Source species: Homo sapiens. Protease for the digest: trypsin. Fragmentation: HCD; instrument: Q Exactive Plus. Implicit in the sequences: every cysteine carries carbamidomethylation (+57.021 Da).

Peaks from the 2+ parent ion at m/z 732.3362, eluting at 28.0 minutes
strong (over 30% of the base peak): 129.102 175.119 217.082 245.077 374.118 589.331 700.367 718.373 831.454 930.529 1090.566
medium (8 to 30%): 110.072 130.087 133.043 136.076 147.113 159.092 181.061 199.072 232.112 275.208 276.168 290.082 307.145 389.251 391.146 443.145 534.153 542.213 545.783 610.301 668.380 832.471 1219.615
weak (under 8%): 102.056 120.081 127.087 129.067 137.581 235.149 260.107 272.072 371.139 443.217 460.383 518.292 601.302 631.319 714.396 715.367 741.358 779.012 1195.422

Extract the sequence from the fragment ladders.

Precursor at m/z 732.3362 and 2+, hence neutral mass 1462.658 Da.

y series | from C-terminus | start H2O + H+ (19.018):
y1 147.113: +128.095 = K
y2 275.208: +128.095 = K
y3 389.251: +114.043 = N
y4 518.292: +129.041 = E
y5 589.331: +71.039 = A
y6 718.373: +129.042 = E
y7 831.454: +113.081 = L/I
y8 930.529: +99.075 = V
y9 1090.566: +160.037 = C(+57.02)
y10 1219.615: +129.049 = E
Delta (MH+ - last y): 244.05 = a gap that could be D + E

The b ions, taken from the N-terminus, build up from a proton (1.007):
b2 245.077: +244.070 = a gap that could be D + E, or M(+15.99) + P
b3 374.118: +129.041 = E
b4 534.153: +160.035 = C(+57.02)

From these steps alone: {244.070}ECVLEAENKK. Each L may be isoleucine.

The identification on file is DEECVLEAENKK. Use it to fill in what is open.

The gap of 244.070 is DE, calculated 244.070.
The whole peptide comes to 1462.661 Da, against 1462.658 measured.

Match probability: 0.99
Peak annotations:
- immonium E, 102.056
- y1-H2O, 129.102
- y1-NH3, 130.087
- immonium C(cam), 133.043
- y1, 147.113
- a2, 217.082
- internal CV-CO, 232.112
- b2, 245.077
- internal CV, 260.107
- internal EC-H2O, 272.072
- y2, 275.208
- internal EC, 290.082
- b3, 374.118
- y3, 389.251
- internal LEAE, 443.217
- y4, 518.292
- b4, 534.153
- y9^2+, 545.783
- y5, 589.331
- y10-H2O^2+, 601.302
- y10^2+, 610.301
- y6-H2O, 700.367
- y6, 718.373
- y7, 831.454
- y8, 930.529
- y9, 1090.566
- y10, 1219.615